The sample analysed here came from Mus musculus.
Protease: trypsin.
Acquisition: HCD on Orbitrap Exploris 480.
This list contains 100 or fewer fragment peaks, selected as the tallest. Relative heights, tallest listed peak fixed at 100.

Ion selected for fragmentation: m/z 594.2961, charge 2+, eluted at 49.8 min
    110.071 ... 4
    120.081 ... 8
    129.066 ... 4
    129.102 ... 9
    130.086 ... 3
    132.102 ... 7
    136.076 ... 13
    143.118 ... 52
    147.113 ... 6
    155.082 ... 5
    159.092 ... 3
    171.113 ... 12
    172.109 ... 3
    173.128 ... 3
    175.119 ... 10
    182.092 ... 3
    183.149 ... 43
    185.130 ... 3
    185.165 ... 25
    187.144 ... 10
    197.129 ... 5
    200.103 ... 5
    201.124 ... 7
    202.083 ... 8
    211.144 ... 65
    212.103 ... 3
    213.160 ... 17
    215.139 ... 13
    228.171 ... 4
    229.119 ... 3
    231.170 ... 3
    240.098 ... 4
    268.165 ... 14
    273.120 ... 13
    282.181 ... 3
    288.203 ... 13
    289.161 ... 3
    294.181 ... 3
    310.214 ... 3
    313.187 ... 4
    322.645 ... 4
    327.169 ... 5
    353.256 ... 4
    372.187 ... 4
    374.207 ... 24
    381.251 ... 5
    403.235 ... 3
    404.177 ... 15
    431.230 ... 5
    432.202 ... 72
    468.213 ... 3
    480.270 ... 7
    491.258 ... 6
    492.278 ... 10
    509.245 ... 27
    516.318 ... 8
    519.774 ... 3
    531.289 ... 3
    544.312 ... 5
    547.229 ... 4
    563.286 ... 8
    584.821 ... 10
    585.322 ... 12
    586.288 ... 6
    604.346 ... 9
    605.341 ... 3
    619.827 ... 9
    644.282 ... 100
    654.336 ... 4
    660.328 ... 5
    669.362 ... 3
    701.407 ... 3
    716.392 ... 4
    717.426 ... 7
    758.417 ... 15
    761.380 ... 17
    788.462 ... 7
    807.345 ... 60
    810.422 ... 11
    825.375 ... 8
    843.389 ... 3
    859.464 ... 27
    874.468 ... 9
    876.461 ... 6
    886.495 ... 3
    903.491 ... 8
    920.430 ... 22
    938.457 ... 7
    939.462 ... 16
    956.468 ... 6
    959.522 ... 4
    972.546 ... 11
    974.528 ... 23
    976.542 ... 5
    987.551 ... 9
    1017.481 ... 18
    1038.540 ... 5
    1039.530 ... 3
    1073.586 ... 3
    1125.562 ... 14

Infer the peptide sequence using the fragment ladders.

Neutral precursor mass: 1186.578 Da, from m/z 594.2961 at charge 2+.

The y ions, taken from the C-terminus, build up from water plus a proton (19.018):
y1 175.119: +156.101 = R
y3 432.202: +257.083 = possibly C(+57.02) + P, or E + Q (order not shown)
y4 547.229: +115.027 = D
y5 644.282: +97.053 = P
y6 807.345: +163.063 = Y
y7 920.430: +113.085 = L/I
y8 1017.481: +97.051 = P
Gap from the last y ion to MH+: 170.10 = possibly A + V, or G + L/I (order not shown)

The b ions, taken from the N-terminus, build up from a proton (1.007):
b2 171.113: +170.106 = possibly A + V, or G + L/I (order not shown)
b3 268.165: +97.052 = P
b4 381.251: +113.086 = L/I
b5 544.312: +163.061 = Y

Together the steps give [170.106]PLYPD[257.083]R, with each open stretch written as its mass. I and L are not distinguished.

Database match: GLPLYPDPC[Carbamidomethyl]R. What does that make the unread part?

Gap 170.106 -> GL (170.106)
Gap 257.083 -> PC[Carbamidomethyl] (257.083)
The peptide's calculated mass is 1186.580 Da.

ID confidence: very strong, 99%
Annotation: imm Y (136.076), a2+ (143.118), b2+ (171.113), y1+ (175.119), b3+ (268.165), y5++ (322.645), a4+ (353.256), int(PLY) (374.207), b4+ (381.251), y6++ (404.177), y3+ (432.202), y8++ (509.245), a5+ (516.318), b5+ (544.312), y4+ (547.229), int(PLYPD) (586.288), y5+ (644.282), y6+ (807.345), y7+ (920.430), y8+ (1017.481)